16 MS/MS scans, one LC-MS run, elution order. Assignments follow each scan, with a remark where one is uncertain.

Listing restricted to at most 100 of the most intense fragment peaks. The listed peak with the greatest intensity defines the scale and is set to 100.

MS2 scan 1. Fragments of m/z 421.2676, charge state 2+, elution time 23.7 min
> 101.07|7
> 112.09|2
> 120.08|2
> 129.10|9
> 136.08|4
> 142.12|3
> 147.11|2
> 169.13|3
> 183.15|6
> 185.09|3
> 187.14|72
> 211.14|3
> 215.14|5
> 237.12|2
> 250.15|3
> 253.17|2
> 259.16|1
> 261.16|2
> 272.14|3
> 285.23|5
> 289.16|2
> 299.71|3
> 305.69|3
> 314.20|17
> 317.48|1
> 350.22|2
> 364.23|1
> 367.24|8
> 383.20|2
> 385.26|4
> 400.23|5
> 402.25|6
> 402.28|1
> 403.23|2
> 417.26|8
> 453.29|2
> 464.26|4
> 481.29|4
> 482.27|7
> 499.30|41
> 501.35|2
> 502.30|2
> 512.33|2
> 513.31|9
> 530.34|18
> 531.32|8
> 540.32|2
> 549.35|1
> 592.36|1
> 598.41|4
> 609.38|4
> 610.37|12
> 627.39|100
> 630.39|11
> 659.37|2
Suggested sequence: none found
Precursor neutral mass: 840.521 Da

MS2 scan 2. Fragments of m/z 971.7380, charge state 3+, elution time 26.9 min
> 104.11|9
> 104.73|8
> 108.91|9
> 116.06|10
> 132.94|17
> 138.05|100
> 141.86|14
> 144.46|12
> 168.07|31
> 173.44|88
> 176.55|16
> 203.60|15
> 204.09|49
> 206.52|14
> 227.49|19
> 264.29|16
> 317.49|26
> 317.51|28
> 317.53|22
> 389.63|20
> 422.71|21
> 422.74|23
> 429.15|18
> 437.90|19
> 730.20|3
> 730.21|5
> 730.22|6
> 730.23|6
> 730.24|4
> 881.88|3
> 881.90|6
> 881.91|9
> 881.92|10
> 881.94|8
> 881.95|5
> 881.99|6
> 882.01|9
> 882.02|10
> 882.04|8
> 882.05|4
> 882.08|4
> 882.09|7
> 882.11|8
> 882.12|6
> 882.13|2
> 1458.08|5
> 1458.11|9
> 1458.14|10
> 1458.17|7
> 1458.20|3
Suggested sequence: none found
Precursor neutral mass: 2912.192 Da

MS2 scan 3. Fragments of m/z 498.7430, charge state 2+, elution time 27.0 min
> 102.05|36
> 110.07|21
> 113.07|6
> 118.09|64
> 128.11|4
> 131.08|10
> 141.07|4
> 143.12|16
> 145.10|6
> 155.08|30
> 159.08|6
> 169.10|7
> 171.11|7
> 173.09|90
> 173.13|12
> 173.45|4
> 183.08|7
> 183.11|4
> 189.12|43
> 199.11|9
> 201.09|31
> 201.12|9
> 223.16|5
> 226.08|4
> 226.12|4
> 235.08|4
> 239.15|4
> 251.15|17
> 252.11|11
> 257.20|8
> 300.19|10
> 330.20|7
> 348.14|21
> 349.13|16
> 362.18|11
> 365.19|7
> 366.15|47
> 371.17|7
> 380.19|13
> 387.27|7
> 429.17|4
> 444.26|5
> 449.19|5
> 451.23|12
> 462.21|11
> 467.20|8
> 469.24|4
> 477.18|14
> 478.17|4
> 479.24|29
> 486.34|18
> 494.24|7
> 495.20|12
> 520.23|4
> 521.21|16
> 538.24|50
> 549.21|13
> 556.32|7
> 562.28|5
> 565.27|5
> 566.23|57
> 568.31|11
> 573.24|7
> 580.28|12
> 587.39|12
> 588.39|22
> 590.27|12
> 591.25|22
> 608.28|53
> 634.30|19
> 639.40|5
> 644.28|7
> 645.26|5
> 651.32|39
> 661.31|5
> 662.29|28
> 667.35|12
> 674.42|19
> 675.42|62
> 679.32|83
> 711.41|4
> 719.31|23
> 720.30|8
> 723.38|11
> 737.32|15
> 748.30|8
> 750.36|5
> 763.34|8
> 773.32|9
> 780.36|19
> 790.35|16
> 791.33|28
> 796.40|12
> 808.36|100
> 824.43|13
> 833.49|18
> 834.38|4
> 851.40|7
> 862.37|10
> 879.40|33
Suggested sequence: AENNHLEAV 95%
Intensity explained: 56%
Precursor neutral mass: 995.471 Da
Interpreted peaks:
118.09: y1
189.12: y2
568.31: y5
796.40: y7
201.09: b2
429.17: b4
566.23: b5
679.32: b6
808.36: b7
879.40: b8
171.11: y2-H2O
183.08: b2-H2O
549.21: b5-NH3
661.31: b6-H2O
662.29: b6-NH3
790.35: b7-H2O
791.33: b7-NH3
862.37: b8-NH3
173.09: a2
538.24: a5
651.32: a6
780.36: a7
851.40: a8
362.18: int(HLE-H2O)
365.19: int(NHL)
366.15: int(NNH)
380.19: int(HLE)
451.23: int(HLEA)
479.24: int(NNHL)
494.24: int(NHLE)
495.20: int(ENNH)
102.05: Imm-E
110.07: Imm-H

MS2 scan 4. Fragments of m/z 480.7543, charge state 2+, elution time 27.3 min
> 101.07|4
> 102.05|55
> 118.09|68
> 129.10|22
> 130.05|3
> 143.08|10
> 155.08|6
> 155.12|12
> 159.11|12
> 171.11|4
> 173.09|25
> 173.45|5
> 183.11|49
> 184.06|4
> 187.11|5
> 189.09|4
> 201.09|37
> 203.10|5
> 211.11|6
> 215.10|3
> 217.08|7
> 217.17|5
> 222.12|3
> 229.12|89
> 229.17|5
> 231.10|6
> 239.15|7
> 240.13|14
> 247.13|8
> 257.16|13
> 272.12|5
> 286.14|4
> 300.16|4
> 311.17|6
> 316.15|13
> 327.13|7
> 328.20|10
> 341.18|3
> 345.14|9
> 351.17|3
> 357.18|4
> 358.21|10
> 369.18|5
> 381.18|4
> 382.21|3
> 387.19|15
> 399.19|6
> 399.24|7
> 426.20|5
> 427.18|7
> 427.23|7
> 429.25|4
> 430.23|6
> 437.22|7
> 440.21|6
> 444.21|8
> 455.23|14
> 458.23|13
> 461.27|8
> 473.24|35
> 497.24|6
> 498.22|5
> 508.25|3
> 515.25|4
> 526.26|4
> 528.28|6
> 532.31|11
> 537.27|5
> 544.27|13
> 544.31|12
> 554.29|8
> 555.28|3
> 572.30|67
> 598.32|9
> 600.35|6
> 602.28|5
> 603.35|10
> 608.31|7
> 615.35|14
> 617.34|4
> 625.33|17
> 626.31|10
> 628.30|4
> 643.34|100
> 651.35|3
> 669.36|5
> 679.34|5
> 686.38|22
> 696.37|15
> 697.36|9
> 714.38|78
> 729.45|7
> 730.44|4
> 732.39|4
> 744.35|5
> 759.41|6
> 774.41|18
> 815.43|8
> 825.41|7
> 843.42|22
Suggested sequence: KQTDVAAEV 99%
Intensity explained: 67%
Precursor neutral mass: 959.494 Da
Interpreted peaks:
118.09: y1
247.13: y2
257.16: b2
358.21: b3
473.24: b4
572.30: b5
643.34: b6
714.38: b7
843.42: b8
229.12: y2-H2O
300.16: y3-H2O
239.15: b2-H2O
240.13: b2-NH3
341.18: b3-NH3
455.23: b4-H2O
554.29: b5-H2O
555.28: b5-NH3
625.33: b6-H2O
626.31: b6-NH3
696.37: b7-H2O
697.36: b7-NH3
825.41: b8-H2O
229.17: a2
544.31: a5
686.38: a7
815.43: a8
143.08: int(AA)
171.11: int(VA)
173.09: int(AE-CO)
187.11: int(DV-CO)
189.09: int(TD-CO)
201.09: int(AE)
215.10: int(DV)
217.08: int(TD)
272.12: int(AAE)
286.14: int(DVA)
316.15: int(TDV)
327.13: int(QTD-H2O)
345.14: int(QTD)
357.18: int(DVAA)
387.19: int(TDVA)
444.21: int(QTDV)
101.07: Imm-Q
102.05: Imm-E

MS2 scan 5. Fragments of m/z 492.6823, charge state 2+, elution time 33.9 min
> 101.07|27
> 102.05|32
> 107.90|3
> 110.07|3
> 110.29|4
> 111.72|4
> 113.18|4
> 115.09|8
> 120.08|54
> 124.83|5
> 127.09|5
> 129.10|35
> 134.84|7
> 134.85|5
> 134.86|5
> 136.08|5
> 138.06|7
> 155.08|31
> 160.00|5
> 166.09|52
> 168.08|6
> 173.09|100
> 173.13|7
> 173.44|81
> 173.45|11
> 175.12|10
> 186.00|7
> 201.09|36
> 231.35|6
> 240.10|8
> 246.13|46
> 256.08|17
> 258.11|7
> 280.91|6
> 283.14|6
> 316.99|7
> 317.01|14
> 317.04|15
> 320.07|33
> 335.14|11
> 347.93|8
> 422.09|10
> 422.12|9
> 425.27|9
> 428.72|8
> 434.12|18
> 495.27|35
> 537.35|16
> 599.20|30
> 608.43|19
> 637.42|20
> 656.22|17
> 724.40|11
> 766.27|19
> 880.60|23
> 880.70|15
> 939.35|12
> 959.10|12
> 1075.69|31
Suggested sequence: unassigned
Precursor neutral mass: 983.350 Da

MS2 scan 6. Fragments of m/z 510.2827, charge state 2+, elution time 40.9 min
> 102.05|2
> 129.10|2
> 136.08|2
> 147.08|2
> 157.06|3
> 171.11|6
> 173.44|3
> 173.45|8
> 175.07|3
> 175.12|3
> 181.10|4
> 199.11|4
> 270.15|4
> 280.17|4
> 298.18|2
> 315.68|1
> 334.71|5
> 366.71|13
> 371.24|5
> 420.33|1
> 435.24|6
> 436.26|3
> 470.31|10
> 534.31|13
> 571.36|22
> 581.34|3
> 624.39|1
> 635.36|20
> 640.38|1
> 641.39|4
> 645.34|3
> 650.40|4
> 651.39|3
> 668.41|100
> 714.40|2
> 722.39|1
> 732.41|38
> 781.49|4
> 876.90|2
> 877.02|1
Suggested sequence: SSLPTVIM[+15.9949]R 99%
Intensity explained: 81%
Precursor neutral mass: 1018.551 Da
Interpreted peaks:
175.12: y1
435.24: y3
534.31: y4
635.36: y5
732.41: y6
366.71: y6 2+
175.07: b2
371.24: y3-CH4SO
470.31: y4-CH4SO
571.36: y5-CH4SO
668.41: y6-CH4SO
714.40: y6-H2O
334.71: y6-CH4SO 2+
781.49: y7-CH4SO
157.06: b2-H2O
270.15: b3-H2O
147.08: a2
280.17: int(SLP-H2O)
298.18: int(SLP)

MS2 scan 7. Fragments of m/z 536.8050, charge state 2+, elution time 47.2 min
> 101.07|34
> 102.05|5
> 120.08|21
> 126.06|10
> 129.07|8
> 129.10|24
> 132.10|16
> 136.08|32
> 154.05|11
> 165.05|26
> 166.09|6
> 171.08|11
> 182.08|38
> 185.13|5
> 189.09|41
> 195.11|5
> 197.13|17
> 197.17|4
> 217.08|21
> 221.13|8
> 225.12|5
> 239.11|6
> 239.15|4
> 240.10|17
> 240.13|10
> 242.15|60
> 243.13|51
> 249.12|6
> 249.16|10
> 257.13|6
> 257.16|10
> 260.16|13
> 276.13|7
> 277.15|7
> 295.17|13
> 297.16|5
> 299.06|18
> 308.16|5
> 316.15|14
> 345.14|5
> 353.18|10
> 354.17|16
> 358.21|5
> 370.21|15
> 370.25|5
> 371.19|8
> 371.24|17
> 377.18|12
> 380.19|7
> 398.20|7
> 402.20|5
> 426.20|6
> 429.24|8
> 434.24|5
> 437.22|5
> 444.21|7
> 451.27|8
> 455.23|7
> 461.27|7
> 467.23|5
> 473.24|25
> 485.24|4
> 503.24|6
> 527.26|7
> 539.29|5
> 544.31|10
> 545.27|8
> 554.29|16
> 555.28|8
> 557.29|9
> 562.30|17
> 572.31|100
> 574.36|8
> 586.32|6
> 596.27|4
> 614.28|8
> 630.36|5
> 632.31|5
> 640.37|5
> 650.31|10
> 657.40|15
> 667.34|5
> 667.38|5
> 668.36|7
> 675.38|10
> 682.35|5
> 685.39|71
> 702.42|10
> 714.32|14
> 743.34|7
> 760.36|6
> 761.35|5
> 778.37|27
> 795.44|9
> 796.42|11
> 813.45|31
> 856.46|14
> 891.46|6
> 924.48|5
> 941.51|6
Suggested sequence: KQTDVLQQL 98%
Intensity explained: 41%
Precursor neutral mass: 1071.595 Da
Interpreted peaks:
132.10: y1
260.16: y2
257.16: b2
358.21: b3
473.24: b4
572.31: b5
685.39: b6
813.45: b7
941.51: b8
242.15: y2-H2O
243.13: y2-NH3
370.21: y3-H2O
371.19: y3-NH3
239.15: b2-H2O
240.13: b2-NH3
455.23: b4-H2O
554.29: b5-H2O
555.28: b5-NH3
667.38: b6-H2O
668.36: b6-NH3
795.44: b7-H2O
796.42: b7-NH3
924.48: b8-NH3
657.40: a6
316.15: int(TDV)
345.14: int(QTD)
429.24: int(TDVL)
444.21: int(QTDV)

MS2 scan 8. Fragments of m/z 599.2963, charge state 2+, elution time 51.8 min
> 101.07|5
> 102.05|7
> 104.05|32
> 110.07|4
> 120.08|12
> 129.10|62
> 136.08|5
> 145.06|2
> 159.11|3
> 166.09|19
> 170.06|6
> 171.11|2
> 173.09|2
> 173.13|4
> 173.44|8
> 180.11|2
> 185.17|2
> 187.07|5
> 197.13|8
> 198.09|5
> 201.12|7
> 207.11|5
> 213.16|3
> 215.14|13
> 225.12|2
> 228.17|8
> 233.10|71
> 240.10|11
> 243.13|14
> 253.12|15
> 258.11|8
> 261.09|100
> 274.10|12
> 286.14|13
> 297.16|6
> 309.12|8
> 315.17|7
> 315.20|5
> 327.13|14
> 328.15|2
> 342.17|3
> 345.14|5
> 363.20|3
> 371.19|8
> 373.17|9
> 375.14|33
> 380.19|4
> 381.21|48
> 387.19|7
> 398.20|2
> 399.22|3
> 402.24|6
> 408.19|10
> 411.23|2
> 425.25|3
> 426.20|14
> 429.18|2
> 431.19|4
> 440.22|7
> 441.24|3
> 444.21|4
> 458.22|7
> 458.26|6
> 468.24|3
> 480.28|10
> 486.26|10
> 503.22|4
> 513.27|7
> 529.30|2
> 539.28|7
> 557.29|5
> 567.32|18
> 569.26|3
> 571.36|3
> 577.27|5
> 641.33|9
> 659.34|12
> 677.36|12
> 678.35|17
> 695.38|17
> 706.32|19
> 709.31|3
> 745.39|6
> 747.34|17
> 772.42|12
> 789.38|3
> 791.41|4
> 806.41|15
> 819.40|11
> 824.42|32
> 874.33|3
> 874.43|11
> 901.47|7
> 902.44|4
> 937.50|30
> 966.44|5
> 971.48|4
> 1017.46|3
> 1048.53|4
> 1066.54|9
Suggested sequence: MEIEQSVKSF 99%
Intensity explained: 56%
Precursor neutral mass: 1196.578 Da
Interpreted peaks:
166.09: y1
253.12: y2
381.21: y3
480.28: y4
567.32: y5
695.38: y6
824.42: y7
937.50: y8
1066.54: y9
261.09: b2
503.22: b4
363.20: y3-H2O
677.36: y6-H2O
678.35: y6-NH3
806.41: y7-H2O
1048.53: y9-H2O
233.10: a2
215.14: int(EI-CO)
225.12: int(EI-H2O)
228.17: int(VK)
240.10: int(EQ-H2O)
243.13: int(EI)
258.11: int(EQ)
297.16: int(QSV-H2O)
315.17: int(QSV)
315.20: int(SVK)
327.13: int(EQS-H2O)
345.14: int(EQS)
371.19: int(IEQ)
402.24: int(SVKS)
444.21: int(EQSV)
458.22: int(IEQS)
101.07: Imm-Q
102.05: Imm-E
104.05: Imm-M
120.08: Imm-F

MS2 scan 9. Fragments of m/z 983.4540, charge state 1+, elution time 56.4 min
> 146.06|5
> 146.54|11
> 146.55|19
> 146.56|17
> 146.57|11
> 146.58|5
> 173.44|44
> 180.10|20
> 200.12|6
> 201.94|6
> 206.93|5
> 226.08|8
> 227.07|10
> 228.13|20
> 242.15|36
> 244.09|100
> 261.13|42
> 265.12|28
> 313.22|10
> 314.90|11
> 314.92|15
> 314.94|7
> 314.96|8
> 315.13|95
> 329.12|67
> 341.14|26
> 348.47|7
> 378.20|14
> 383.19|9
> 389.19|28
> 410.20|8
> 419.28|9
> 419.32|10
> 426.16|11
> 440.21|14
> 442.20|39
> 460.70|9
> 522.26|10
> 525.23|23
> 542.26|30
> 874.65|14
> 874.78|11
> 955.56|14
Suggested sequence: NEAVGALM[+15.9949]Y 99%
Intensity explained: 54%
Precursor neutral mass: 982.447 Da
Interpreted peaks:
329.12: y2
442.20: y3
244.09: b2
315.13: b3
542.26: b6
265.12: y2-CH4SO
378.20: y3-CH4SO
525.23: b6-NH3
228.13: int(AVG)
242.15: int(GAL)
389.19: int(GALM[+15.9949])

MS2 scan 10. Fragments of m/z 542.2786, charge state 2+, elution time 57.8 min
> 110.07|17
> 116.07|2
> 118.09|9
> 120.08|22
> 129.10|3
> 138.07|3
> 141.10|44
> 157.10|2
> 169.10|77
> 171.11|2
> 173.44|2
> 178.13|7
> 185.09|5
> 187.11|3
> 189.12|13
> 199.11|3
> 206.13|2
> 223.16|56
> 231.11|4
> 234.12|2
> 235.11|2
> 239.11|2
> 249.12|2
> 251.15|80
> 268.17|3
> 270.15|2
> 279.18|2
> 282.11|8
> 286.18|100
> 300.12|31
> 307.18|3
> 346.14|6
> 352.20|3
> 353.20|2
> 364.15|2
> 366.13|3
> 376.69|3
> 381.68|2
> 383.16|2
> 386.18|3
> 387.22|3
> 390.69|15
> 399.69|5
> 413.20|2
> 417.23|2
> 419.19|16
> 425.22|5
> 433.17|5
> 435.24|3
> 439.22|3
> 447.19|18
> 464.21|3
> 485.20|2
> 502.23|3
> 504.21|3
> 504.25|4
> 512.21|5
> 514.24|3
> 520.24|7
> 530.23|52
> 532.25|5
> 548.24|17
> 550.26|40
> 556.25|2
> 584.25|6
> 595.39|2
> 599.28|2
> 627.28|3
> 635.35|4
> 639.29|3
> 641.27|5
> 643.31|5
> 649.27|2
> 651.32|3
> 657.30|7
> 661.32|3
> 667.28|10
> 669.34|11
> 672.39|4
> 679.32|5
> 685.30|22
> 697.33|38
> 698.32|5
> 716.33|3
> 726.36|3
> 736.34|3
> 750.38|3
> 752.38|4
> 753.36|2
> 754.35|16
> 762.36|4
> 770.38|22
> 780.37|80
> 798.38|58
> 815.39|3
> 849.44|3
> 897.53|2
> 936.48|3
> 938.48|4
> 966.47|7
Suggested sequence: HLPSDFTPAV 99%
Intensity explained: 74%
Precursor neutral mass: 1082.543 Da
Interpreted peaks:
118.09: y1
189.12: y2
286.18: y3
387.22: y4
251.15: b2
435.24: b4
550.26: b5
697.33: b6
798.38: b7
399.69: b7 2+
966.47: b9
171.11: y2-H2O
268.17: y3-H2O
815.39: y8-H2O
417.23: b4-H2O
679.32: b6-H2O
780.37: b7-H2O
390.69: b7-H2O 2+
439.22: b8-H2O 2+
223.16: a2
669.34: a6
770.38: a7
938.48: a9
141.10: int(PA-CO)
157.10: int(PS-CO)
169.10: int(PA)
185.09: int(PS)
199.11: int(TP)
231.11: int(FT-H2O)
249.12: int(FT)
270.15: int(TPA)
282.11: int(PSD-H2O)
300.12: int(PSD)
346.14: int(DFT-H2O)
364.15: int(DFT)
413.20: int(LPSD)
447.19: int(PSDF)
548.24: int(PSDFT)
110.07: Imm-H
120.08: Imm-F

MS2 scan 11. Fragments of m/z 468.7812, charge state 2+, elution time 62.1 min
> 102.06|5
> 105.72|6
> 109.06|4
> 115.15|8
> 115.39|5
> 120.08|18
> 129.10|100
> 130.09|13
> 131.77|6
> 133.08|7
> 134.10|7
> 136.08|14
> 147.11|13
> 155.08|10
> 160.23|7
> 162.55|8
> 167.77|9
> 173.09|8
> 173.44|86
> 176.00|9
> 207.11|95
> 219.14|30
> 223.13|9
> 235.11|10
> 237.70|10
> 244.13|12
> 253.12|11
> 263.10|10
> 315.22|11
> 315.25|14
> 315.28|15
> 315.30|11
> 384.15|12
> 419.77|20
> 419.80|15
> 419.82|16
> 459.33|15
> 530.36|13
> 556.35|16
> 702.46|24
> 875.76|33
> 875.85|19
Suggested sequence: unassigned
Precursor neutral mass: 935.548 Da

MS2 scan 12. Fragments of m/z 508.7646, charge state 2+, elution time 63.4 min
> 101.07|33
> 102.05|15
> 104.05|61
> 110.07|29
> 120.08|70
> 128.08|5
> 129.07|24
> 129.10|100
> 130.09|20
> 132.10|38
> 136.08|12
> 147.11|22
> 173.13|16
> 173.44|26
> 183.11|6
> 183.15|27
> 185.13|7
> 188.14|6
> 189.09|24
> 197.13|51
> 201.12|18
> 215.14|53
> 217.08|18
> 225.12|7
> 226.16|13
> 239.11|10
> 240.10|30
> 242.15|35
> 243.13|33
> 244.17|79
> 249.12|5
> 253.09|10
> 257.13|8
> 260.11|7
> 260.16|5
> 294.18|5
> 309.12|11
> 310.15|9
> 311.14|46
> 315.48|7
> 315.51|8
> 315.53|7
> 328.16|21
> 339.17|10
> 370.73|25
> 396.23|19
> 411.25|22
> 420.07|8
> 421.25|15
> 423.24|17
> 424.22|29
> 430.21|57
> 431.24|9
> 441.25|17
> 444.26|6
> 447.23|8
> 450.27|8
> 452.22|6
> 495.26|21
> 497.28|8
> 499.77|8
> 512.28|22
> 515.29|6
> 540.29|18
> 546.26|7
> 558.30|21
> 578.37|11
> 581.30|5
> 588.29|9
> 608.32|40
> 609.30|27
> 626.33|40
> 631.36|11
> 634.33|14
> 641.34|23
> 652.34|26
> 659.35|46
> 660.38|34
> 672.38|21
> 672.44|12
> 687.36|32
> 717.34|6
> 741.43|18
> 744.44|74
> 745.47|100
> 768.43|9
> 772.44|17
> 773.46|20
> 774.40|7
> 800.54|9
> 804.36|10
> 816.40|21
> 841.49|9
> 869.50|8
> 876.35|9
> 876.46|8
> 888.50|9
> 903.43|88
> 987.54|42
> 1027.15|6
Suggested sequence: QQALANMQL 98%
Intensity explained: 24%
Precursor neutral mass: 1015.515 Da
Interpreted peaks:
132.10: y1
260.16: y2
257.13: b2
328.16: b3
441.25: b4
512.28: b5
626.33: b6
242.15: y2-H2O
243.13: y2-NH3
239.11: b2-H2O
240.10: b2-NH3
310.15: b3-H2O
311.14: b3-NH3
423.24: b4-H2O
424.22: b4-NH3
495.26: b5-NH3
608.32: b6-H2O
609.30: b6-NH3
101.07: a1
104.05: Imm-M

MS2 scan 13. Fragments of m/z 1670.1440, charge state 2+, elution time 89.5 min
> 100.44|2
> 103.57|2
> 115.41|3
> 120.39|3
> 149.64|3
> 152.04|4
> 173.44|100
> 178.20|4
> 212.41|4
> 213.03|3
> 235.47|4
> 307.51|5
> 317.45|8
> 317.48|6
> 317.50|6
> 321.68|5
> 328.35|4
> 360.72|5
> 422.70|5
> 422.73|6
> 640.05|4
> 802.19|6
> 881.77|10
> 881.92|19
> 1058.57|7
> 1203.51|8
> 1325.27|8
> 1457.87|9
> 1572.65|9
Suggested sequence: unassigned
Precursor neutral mass: 3338.273 Da

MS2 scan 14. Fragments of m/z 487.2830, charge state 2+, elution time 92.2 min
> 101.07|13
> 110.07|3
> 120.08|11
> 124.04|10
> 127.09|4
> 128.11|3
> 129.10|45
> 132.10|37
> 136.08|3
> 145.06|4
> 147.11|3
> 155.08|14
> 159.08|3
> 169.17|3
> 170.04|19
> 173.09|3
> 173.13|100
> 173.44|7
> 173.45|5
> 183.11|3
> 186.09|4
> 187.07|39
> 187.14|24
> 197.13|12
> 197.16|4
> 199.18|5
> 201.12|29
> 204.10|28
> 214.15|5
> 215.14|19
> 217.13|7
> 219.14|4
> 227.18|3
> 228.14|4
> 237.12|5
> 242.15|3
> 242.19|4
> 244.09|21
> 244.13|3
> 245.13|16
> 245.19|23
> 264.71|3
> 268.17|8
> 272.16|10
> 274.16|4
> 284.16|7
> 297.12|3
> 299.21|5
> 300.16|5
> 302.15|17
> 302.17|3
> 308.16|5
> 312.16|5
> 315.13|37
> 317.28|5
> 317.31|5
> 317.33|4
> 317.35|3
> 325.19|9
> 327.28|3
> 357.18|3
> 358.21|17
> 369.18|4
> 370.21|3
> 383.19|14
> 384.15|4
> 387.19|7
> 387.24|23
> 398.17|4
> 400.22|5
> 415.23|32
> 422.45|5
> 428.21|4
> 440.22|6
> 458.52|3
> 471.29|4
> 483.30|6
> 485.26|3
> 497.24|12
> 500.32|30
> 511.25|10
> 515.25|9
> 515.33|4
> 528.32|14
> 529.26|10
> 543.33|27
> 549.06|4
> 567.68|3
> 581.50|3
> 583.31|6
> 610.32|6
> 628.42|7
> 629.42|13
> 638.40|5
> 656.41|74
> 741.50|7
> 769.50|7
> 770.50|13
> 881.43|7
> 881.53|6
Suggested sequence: unknown
Precursor neutral mass: 972.551 Da

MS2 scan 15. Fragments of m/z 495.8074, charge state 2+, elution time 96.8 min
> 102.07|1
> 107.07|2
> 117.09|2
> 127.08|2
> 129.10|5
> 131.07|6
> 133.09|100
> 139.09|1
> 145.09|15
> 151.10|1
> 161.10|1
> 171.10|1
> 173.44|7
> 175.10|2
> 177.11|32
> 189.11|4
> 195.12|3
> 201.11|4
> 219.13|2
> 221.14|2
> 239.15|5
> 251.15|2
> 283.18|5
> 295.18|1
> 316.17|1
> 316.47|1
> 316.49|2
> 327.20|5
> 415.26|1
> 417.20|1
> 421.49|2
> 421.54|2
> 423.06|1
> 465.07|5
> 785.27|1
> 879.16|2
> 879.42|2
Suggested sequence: no peptide assigned
Precursor neutral mass: 989.600 Da

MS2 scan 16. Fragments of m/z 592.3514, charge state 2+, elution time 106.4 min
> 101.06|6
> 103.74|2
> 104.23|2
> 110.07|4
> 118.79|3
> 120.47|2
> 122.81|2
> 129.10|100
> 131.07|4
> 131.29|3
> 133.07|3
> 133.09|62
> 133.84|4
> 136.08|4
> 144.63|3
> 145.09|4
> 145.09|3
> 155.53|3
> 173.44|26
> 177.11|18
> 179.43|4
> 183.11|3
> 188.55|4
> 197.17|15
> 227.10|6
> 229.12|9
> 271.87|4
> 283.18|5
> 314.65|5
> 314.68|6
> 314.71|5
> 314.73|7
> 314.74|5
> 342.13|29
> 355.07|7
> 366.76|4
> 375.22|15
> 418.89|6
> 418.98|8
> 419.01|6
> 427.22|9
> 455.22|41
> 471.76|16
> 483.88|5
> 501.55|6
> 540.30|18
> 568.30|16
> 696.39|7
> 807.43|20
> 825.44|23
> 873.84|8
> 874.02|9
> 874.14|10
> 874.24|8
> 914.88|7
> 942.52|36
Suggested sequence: no confident match
Precursor neutral mass: 1182.688 Da

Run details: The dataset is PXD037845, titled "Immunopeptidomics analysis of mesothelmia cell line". Origin (species): Homo sapiens. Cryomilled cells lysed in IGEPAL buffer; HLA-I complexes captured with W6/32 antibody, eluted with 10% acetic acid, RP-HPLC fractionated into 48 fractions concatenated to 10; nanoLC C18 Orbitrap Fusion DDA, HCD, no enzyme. Take into account that no protease digestion was applied to these peptides. Mass spectrometer: Orbitrap Fusion.